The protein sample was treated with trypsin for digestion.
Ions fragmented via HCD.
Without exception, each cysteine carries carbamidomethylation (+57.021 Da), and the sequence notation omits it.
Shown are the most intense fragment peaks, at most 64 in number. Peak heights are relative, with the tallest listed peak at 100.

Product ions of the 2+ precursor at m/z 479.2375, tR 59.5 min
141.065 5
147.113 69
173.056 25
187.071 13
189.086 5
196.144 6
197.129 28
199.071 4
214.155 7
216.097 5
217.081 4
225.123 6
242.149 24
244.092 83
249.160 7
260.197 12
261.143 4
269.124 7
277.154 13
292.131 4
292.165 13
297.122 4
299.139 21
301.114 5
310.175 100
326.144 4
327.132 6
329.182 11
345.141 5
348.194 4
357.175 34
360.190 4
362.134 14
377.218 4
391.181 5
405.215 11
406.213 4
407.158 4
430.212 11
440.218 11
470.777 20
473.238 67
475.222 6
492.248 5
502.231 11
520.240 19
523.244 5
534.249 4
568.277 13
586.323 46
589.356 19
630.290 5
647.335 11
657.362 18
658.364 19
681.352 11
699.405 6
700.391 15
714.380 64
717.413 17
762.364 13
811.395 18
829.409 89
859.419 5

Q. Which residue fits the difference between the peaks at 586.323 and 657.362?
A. A gap of 71.039 fits alanine (A), residue mass 71.037.

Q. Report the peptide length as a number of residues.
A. Length: 9 residues.

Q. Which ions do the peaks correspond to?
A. y1 147.11, y2 310.18, y3 473.24, y4 586.32, y5 657.36, y5^2 329.18, y6 714.38, y7 829.41, b3 244.09, b4 301.11, y2-H2O 292.17, y7-H2O 811.40, b7-H2O 630.29, a3 216.10, internal DG 173.06, internal AD 187.07, internal GAL 242.15, internal LY-CO 249.16, internal LY 277.15, internal YY-CO 299.14, internal YY 327.13, internal ALY 348.19, internal DGAL 357.18, internal GALY 405.22, internal LYY 440.22

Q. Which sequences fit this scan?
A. GADGALYYK, very strong, 99%

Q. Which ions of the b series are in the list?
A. b3 and b4.

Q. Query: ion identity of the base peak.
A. The identity of the m/z 310.175 peak is y2: the last 2 residues (YK), charge 1+.

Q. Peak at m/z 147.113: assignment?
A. The ion y1 gives the peak at m/z 147.113; it corresponds to the last residue (K), charge 1+.

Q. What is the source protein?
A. Large ribosomal subunit protein bL32 (rpmF, Q6MLJ4, Bdellovibrio bacteriovorus), residues 45 to 53.